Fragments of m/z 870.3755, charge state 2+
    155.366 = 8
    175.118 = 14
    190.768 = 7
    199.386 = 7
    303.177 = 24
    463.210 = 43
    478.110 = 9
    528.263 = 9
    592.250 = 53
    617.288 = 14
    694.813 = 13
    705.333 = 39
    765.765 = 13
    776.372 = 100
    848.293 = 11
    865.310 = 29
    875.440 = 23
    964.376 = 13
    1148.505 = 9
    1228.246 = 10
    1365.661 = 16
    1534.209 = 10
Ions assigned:
- y1 +R, 175.118
- y3 +GA, 303.177
- y4 +C[+57.0215], 463.210
- y5 +E, 592.250
- y6 +L, 705.333
- y7 +A, 776.372
- y8 +V, 875.440
- b7, 865.310
- b8 +V, 964.376
- b10 +AL, 1148.505
Suggested sequence: NQGERC[+47.9847]EVALEC[+57.0215]GAR - 80%

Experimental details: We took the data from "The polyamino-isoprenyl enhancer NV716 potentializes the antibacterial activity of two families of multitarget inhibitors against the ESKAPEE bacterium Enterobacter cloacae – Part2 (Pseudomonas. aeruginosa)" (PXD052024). In terms of species, the sample is from Pseudomonas aeruginosa BWHPSA046. Target proteins of the cyclophostin/cyclipostin analog inhibitor probe CyC32yne were captured from a total lysate of Pseudomonas aeruginosa PAO1 by click-chemistry activity-based protein profiling. Probe-treated lysate was compared with a DMSO control lysate by label-free proteomics. Sample conditions: strain: PAO1; material: total cell lysate; extract: streptavidin enrichment of desthiobiotin-clicked proteins. Digest: trypsin. Which instrument? Q Exactive Plus. Peaks come from MaxQuant's processed lists, in which most multiply charged fragments are given as 1+.